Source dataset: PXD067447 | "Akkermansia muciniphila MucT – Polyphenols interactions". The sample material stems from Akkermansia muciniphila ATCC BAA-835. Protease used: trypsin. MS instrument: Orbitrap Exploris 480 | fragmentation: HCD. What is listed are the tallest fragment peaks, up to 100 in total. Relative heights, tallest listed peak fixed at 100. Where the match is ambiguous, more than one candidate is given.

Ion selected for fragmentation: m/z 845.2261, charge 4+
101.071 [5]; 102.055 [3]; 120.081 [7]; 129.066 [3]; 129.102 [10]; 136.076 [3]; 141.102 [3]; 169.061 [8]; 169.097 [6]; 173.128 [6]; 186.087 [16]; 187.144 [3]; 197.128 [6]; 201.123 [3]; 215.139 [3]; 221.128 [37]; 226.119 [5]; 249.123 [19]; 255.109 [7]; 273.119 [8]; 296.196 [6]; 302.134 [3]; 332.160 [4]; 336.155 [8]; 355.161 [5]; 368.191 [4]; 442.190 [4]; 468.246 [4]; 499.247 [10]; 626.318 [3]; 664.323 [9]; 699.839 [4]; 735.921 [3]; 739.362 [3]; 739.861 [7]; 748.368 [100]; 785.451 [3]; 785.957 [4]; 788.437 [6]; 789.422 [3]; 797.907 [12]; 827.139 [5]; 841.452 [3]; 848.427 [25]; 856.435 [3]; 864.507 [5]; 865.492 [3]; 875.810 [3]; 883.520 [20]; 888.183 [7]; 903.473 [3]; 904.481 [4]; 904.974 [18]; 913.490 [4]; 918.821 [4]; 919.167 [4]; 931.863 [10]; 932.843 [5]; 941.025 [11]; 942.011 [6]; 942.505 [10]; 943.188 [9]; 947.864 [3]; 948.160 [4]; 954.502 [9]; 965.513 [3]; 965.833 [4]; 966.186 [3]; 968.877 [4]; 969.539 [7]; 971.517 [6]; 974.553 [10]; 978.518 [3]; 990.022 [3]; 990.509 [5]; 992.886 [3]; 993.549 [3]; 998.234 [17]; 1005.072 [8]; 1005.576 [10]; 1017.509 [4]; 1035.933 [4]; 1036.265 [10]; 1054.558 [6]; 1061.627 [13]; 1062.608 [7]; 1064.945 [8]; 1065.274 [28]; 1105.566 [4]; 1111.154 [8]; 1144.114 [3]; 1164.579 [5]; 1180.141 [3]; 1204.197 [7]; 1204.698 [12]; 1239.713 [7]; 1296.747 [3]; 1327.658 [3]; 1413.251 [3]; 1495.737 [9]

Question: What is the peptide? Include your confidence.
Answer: GQSLAQMALAWVLKDPVVTTALIGASRPSQIR (confidence 99%)

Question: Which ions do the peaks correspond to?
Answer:
immonium Q: 101.071
b2-NH3: 169.061
b2: 186.087
b3-H2O: 255.109
b3: 273.119
internal PVV: 296.196
b4-H2O: 368.191
y14++: 735.921
y15++: 785.451
y15++ iso1: 785.957
y24+++: 864.507
y17++: 883.520
y25+++: 888.183
b17++: 904.974
y26+++: 931.863
y18++: 941.025
y9-NH3: 954.502
b10: 971.517
y27+++: 974.553
y28+++: 998.234
y19++: 1005.072
y19++ iso1: 1005.576
y29+++: 1035.933
y29+++ iso1: 1036.265
y20++: 1061.627
y30+++: 1064.945
y30+++ iso1: 1065.274
y21++: 1111.154
b23++: 1204.197
b23++ iso1: 1204.698
y23++: 1239.713

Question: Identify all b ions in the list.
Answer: b2, b3, b10, b17 and b23.

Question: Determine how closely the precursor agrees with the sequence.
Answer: The mass error is +3.0 ppm, as the calculated m/z is 845.2236.